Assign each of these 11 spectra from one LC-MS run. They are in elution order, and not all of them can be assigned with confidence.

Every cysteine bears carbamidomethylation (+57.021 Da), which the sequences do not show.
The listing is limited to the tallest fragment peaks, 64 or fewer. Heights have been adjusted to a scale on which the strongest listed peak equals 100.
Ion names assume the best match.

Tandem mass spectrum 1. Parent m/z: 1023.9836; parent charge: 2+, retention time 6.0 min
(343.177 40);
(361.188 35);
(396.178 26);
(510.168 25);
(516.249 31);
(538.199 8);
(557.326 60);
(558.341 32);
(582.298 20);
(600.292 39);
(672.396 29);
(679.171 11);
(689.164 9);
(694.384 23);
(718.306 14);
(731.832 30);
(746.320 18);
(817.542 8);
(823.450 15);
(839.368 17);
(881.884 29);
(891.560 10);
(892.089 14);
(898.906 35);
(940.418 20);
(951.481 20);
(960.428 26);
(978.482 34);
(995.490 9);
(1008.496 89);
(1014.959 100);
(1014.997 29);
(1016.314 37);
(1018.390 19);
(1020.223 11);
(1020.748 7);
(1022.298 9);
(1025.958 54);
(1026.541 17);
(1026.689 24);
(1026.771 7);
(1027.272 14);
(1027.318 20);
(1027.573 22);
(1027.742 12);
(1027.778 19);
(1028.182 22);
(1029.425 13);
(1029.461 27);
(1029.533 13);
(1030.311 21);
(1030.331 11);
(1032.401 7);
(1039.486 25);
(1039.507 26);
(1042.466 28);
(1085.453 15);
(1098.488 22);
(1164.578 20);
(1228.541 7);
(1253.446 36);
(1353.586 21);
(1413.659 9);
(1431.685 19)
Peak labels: 557.33 = y_5 | 694.38 = y_6 +H | 951.48 = y_8 +EQ | 1008.50 = y_9 +G | 898.91 = y_15^2 | 940.42 = b_7 | 1039.49 = b_8 +V | 1353.59 = b_11 +GEQ | 1413.66 = y_12-NH3 | 600.29 = b_5-NH3 | 1015.00 = precursor-H2O^2
Match: IHQHTCYVGEQHPALEK [90%]
Modifications: only the fixed ones | Matched intensity: 24% | Bonds covered: 6 of 16 | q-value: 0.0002

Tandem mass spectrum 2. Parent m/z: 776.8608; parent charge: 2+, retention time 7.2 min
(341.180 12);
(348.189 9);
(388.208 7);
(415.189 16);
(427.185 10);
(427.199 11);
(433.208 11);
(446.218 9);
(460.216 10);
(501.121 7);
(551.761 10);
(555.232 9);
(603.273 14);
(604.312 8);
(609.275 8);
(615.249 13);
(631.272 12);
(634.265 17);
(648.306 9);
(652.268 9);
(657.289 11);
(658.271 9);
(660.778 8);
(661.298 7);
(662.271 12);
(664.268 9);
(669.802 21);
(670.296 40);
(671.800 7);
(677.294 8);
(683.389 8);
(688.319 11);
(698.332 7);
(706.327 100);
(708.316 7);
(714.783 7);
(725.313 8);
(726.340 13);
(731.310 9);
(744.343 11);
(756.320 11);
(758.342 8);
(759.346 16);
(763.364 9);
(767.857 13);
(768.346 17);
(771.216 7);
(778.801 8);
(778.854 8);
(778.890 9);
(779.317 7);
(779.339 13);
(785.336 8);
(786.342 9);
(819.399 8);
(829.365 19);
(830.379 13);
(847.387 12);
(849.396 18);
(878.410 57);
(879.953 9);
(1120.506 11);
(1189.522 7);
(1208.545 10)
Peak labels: 348.19 = y_3 +SNK | 609.28 = y_6 +SSS | 706.33 = y_7 +P | 878.41 = y_9 +TA | 1120.51 = y_12 +GGQ | 669.80 = y_14^2 +MS | 726.34 = y_15^2 +L | 433.21 = b_4 | 847.39 = b_9 | 688.32 = y_7-H2O | 759.35 = y_8-H2O | 551.76 = y_12-H2O^2 | 1189.52 = y_13-H2O | 660.78 = y_14-H2O^2 | 415.19 = b_4-H2O | 657.29 = b_7-H2O | 658.27 = b_7-NH3 | 758.34 = b_8-H2O | 829.37 = b_9-H2O | 767.86 = precursor-H2O^2 | 768.35 = precursor-NH3^2
Match: TLMSGGQTAPSSSSNK [90%]
Modifications: none | Matched intensity: 47% | Bonds covered: 7 of 15 | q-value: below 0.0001

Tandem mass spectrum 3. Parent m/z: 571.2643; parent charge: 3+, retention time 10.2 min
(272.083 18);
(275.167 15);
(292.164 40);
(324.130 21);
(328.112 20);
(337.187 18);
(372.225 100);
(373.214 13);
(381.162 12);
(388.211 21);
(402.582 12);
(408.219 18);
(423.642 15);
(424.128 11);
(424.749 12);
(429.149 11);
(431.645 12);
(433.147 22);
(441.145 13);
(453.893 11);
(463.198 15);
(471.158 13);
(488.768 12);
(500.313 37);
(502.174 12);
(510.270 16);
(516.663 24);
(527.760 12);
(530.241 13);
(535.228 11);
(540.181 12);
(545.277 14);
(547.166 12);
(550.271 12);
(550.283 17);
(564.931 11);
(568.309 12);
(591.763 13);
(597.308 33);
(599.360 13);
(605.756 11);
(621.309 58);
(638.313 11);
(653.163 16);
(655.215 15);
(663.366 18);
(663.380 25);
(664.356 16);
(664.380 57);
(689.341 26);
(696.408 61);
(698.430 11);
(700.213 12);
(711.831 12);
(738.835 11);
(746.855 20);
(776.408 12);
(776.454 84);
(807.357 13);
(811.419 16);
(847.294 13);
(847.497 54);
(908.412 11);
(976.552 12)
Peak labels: 275.17 = y_3 +GAK | 372.23 = y_4 +P | 500.31 = y_5 +K | 663.38 = y_6 +Y | 776.45 = y_7 +L | 847.50 = y_8 +A | 976.55 = y_9 +E | 488.77 = y_9^2 | 272.08 = b_3-H2O | 502.17 = b_5-H2O | 847.29 = b_8-H2O | 738.84 = b_14-H2O^2
Match: SSDTESEEALYKPGAK [90%]
Modifications: none | Matched intensity: 30% | Bonds covered: 7 of 15 | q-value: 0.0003

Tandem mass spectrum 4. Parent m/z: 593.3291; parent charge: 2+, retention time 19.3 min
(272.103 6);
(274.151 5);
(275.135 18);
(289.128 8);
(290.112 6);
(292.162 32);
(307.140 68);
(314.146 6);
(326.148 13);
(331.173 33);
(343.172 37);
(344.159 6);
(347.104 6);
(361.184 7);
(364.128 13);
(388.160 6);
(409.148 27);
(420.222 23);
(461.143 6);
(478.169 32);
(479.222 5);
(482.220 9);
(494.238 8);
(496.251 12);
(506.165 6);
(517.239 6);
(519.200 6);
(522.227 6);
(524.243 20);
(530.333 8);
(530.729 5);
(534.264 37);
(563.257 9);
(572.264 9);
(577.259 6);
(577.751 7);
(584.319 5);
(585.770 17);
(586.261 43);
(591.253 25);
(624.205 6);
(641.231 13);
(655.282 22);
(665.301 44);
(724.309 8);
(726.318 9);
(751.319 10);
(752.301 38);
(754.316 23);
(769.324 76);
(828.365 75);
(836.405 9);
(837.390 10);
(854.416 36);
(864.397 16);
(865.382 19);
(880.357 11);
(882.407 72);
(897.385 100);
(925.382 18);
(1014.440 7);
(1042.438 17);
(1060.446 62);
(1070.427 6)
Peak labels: 530.33 = y_5 | 584.32 = precursor-H2O^2
Match: QLDEAVGKVAR [60%]; or none of these [40%]

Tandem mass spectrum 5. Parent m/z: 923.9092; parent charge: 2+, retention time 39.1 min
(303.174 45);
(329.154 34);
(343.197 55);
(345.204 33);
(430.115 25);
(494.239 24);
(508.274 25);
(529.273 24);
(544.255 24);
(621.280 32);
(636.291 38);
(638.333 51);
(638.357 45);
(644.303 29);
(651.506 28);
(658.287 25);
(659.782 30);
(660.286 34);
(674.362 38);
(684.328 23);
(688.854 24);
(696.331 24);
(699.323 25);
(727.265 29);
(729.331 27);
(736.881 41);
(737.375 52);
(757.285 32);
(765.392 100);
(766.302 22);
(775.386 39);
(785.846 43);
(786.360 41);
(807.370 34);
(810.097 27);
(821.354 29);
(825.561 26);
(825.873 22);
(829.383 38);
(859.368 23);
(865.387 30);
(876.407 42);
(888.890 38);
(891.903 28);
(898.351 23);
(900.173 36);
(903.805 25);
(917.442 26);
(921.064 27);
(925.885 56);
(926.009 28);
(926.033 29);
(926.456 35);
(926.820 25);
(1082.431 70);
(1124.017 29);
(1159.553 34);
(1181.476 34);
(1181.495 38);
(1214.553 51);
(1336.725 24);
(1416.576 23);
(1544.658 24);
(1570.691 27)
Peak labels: 303.17 = y_2 +QR | 1082.43 = y_9 | 1181.50 = y_10 +V | 659.78 = y_11^2 +H | 343.20 = b_4 | 529.27 = b_5 +W | 765.39 = b_7 +HV | 1544.66 = b_14 | 660.29 = y_11^2 iso1
Match: ASLAWHVGDFEDTDQR [90%]
Modifications: none | Matched intensity: 19% | Bonds covered: 5 of 15 | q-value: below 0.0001

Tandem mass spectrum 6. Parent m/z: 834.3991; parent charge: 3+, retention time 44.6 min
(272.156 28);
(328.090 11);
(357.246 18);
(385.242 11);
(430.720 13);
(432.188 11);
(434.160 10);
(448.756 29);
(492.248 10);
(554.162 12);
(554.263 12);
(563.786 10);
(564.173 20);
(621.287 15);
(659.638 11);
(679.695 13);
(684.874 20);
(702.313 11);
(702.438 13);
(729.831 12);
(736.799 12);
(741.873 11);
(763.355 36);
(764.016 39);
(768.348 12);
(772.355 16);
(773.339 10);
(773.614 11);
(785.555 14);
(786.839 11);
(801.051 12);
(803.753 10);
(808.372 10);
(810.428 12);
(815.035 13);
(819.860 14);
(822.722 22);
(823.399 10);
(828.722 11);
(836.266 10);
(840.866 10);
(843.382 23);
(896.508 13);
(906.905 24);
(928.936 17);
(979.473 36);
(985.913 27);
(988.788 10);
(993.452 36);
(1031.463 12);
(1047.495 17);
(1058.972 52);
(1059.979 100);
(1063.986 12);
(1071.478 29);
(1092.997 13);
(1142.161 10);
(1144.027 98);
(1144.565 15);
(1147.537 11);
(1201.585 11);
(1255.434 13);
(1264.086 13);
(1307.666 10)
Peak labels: 702.44 = y_6 | 896.51 = y_8 +GH | 448.76 = y_8^2 | 563.79 = y_10^2 +DD | 741.87 = y_13^2 +DLK | 1058.97 = y_18^2 | 1144.03 = y_20^2 +GL | 272.16 = b_3 +TLG | 385.24 = b_4 +L | 1063.99 = b_19^2 | 357.25 = a_4 | 828.72 = precursor-NH3^3 | 432.19 = internal-GLCT
Match: TLGLCTEDEDLKDDGHIITLDK [90%]
Modifications: only the fixed ones | Matched intensity: 26% | Bonds covered: 8 of 21 | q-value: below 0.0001

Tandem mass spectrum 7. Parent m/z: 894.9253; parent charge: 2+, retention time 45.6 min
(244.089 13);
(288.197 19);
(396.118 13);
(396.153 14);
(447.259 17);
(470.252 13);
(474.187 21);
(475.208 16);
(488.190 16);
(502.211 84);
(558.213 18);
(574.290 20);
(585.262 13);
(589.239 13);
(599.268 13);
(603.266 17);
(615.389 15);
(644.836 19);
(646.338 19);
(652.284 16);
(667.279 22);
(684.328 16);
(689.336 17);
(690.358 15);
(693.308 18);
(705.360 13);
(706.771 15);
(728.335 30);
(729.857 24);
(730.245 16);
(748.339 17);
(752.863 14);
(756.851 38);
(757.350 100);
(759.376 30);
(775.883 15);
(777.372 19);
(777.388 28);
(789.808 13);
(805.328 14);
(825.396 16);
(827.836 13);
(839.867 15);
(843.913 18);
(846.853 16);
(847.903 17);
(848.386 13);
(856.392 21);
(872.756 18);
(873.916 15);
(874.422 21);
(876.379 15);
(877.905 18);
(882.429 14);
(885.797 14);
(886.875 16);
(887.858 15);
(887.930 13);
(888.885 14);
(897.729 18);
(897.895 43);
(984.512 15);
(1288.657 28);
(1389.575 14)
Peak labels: 288.20 = y_2 +LR | 984.51 = y_8 | 728.34 = y_13^2 | 756.85 = y_14^2 +G | 603.27 = b_6 | 805.33 = b_8 +DS | 748.34 = y_14-NH3^2 | 585.26 = b_6-H2O
Match: YLGPGDDSSHDLMLLR [90%]
Modifications: none | Matched intensity: 13% | Bonds covered: 5 of 15 | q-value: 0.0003

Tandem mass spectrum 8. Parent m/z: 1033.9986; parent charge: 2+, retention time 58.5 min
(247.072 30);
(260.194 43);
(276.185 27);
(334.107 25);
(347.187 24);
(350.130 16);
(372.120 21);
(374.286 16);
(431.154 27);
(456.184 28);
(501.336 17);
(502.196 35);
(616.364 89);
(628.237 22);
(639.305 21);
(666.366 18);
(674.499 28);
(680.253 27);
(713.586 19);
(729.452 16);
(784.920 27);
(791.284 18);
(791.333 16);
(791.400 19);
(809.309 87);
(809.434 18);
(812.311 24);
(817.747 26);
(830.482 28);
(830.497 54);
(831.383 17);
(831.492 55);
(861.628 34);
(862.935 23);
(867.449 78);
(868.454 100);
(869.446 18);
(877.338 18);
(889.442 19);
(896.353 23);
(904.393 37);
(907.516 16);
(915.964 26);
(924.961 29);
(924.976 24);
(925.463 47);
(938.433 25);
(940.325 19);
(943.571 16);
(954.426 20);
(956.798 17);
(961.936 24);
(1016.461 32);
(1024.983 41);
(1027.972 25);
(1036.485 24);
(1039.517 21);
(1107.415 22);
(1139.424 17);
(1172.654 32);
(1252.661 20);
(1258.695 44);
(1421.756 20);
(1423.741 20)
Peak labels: 260.19 = y_2 +LK | 501.34 = y_4 +QI | 616.36 = y_5 +D | 729.45 = y_6 +I | 830.50 = y_7 +T | 943.57 = y_8 +I | 1258.70 = y_11 +SNN | 1421.76 = y_12 +Y | 867.45 = y_16^2 | 924.98 = y_17^2 +D | 334.11 = b_3 +SMD | 431.15 = b_4 +P | 502.20 = b_5 +A | 809.31 = b_8 +SGY | 896.35 = b_9 +S | 915.96 = y_17-H2O^2 | 628.24 = b_7-H2O | 1107.42 = b_11-NH3 | 1024.98 = precursor-H2O^2
Match: SMDPASGYSNNITIDQILK [99%]
Modifications: none | Matched intensity: 38% | Bonds covered: 13 of 18 | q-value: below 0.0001

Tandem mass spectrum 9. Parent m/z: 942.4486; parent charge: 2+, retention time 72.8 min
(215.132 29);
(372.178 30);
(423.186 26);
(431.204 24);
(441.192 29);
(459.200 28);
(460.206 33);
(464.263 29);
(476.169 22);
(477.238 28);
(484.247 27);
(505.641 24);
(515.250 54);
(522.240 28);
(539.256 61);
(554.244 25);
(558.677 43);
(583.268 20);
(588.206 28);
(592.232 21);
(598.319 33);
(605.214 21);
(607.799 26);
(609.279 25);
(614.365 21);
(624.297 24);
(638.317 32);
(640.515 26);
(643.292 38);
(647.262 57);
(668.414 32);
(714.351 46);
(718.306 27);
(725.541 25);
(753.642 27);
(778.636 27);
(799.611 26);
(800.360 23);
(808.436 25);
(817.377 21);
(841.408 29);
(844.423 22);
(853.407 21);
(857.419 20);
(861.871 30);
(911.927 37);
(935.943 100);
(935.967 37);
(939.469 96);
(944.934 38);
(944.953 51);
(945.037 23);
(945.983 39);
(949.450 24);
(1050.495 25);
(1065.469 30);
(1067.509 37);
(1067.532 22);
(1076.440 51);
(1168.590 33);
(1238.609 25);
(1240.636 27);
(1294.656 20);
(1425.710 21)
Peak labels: 539.26 = y_4 | 808.44 = y_7 +GLV | 939.47 = y_8 +M | 1067.53 = y_9 +Q | 1294.66 = y_12 +GAV | 1425.71 = y_13 +M | 372.18 = b_3 +LEE | 459.20 = b_4 +S | 647.26 = b_6 +MG | 718.31 = b_7 +A | 817.38 = b_8 +V | 522.24 = y_4-NH3 | 1050.50 = y_9-NH3 | 441.19 = b_4-H2O
Match: LEESMGAVQMGLVNMFK [99%]
Modifications: none | Matched intensity: 24% | Bonds covered: 9 of 16 | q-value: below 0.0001

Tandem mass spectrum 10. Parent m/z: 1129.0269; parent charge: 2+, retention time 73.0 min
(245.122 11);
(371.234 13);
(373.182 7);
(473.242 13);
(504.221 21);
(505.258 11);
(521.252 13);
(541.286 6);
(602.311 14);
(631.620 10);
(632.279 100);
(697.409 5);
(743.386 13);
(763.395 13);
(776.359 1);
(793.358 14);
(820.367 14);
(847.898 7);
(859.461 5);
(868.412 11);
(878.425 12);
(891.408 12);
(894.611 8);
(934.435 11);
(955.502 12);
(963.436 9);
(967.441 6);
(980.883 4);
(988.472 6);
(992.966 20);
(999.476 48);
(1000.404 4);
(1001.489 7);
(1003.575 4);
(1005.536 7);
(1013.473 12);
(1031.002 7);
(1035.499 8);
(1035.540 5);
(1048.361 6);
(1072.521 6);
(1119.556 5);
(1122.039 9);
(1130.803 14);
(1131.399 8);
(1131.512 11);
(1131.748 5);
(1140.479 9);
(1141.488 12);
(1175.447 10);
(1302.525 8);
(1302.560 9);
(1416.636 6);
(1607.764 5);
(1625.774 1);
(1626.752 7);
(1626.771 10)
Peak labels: 505.26 = y_5 | 602.31 = y_6 +P | 820.37 = y_8 +MS | 967.44 = y_9 +F | 1302.56 = y_12 +YGD | 1625.77 = y_15 +PIL | 999.48 = y_18^2 +PFQ | 504.22 = b_4 | 632.28 = b_5 +Q | 955.50 = b_8 +PIL | 1607.76 = y_15-H2O | 868.41 = y_16-H2O^2 | 373.18 = internal-PFQ
Match: VCPFQPILYGDFMSPGSDVK [90%]
Modifications: only the fixed ones | Matched intensity: 40% | Bonds covered: 8 of 19 | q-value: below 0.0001

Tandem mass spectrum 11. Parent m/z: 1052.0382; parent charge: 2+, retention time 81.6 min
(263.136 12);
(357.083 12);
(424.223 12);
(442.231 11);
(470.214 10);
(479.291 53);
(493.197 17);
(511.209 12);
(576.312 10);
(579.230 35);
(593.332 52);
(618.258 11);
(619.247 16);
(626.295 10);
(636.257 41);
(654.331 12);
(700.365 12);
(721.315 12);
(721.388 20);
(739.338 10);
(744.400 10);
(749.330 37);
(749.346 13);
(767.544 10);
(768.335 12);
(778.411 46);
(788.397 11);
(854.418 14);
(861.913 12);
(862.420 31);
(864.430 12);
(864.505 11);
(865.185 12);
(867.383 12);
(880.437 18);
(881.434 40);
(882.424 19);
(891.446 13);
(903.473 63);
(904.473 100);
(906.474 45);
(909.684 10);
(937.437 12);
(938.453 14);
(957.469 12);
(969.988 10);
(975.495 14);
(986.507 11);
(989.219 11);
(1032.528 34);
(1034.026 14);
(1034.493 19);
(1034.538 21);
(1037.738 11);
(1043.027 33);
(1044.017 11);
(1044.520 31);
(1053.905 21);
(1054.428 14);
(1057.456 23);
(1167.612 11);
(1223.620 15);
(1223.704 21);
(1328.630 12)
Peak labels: 479.29 = y_4 | 593.33 = y_5 +N | 721.39 = y_6 +Q | 778.41 = y_7 +G | 906.47 = y_8 +Q | 1223.62 = y_11 +GLF | 903.47 = y_17^2 | 880.44 = b_9 | 937.44 = b_10 +G | 576.31 = y_5-NH3 | 579.23 = b_6-H2O | 636.26 = b_7-H2O | 749.35 = b_8-H2O | 862.42 = b_9-H2O | 1032.53 = b_11-H2O | 1043.03 = precursor-H2O^2
Match: EPAPDSGLLGLFQGQNPLLH [90%]
Modifications: none | Matched intensity: 40% | Bonds covered: 8 of 19 | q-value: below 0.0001

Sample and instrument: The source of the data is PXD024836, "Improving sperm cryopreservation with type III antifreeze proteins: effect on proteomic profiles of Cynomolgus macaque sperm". Sample details: organism: Macaca fascicularis; material: sperm. The protease here was trypsin. What were the spectra measured on? timsTOF Pro.